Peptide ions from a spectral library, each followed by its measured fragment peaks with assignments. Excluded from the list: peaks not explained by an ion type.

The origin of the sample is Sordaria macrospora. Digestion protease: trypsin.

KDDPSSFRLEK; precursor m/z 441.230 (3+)
120.08  7 imm(F)
129.10  52 y1-18
130.09  24 y1-17
147.11  24 y1
157.10  6 int. PS-28
185.09  11 int. PS
203.07  9 int. DD-28
226.12  6 b2-18
227.10  6 b2-17
231.06  5 int. DD
341.14  5 b3-18
342.13  18 b3-17
359.16  20 b3
435.55  26 p-17(3+)
482.27  100 y8(2+)
539.78  9 y9(2+)
575.29  7 int. PSSFR
579.77  5 b10-17(2+)
597.29  20 y10(2+)
692.41  12 y5
779.44  32 y6
866.47  40 y7
963.53  16 y8
1175.56  12 b10
Confidence in the match: 99%

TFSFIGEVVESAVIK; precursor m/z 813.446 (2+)
147.11  5 y1
207.11  9 int. FS-28
221.13  49 a2
235.11  12 int. FS
249.12  32 b2
260.20  6 y2
318.14  28 b3-18
336.15  16 b3
359.27  5 y3
387.19  5 int. VESA
455.23  5 a4
465.21  21 b4-18
483.22  4 b4
517.33  10 y5
646.38  12 y6
745.45  18 y7
844.51  19 y8
973.56  13 y9
1030.58  100 y10
1143.66  28 y11
1290.73  13 y12
1377.76  24 y13
Confidence in the match: 99%

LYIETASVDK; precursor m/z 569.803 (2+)
84.08  1 imm(K-17)
86.10  59 imm(L/I)
129.10  3 y1-18
136.08  61 imm(Y)
147.11  5 y1
215.14  6 int. IE-28
243.13  8 int. IE
249.16  100 a2
262.14  11 y2
277.15  50 b2
284.12  2 int. ETA-18
302.13  3 int. ETA
344.18  3 y3-17
361.21  6 y3
373.17  2 int. ASVD
390.24  2 b3
430.23  1 y4-18
448.24  15 y4
502.25  3 y5-17
519.28  10 b4
602.32  2 b5-18
620.32  27 b5
731.36  10 y7-18
749.37  40 y7
862.45  70 y8
1025.51  13 y9
Confidence in the match: 99%

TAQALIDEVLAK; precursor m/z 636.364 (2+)
129.10  9 y1-18
130.09  9 y1-17
145.10  63 a2
147.11  14 y1
155.08  7 b2-18
172.11  8 int. AQ-28
173.09  48 b2
200.10  33 int. AQ
218.15  22 y2
271.14  9 int. AQA
283.14  8 b3-18
301.15  42 b3
313.19  11 int. QAL
331.23  33 y3
344.14  14 int. DEV
354.18  7 b4-18
372.19  26 b4
430.30  16 y4
485.27  5 b5
541.32  51 y10-18(2+)
559.34  25 y5
674.37  83 y6
787.46  100 y7
900.54  82 y8
971.58  89 y9
1082.61  21 y10-17
1099.63  16 y10
Confidence in the match: 99%